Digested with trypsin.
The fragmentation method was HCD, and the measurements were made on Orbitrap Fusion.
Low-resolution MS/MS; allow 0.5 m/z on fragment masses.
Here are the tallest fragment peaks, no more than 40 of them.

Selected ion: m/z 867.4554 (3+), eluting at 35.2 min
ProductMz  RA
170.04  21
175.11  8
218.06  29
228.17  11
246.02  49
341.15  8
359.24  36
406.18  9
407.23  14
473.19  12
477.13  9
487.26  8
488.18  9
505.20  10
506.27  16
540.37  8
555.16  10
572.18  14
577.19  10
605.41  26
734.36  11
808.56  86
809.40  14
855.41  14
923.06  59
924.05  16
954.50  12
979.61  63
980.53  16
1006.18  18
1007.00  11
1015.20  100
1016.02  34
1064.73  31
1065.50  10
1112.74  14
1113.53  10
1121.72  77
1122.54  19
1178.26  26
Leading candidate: unassigned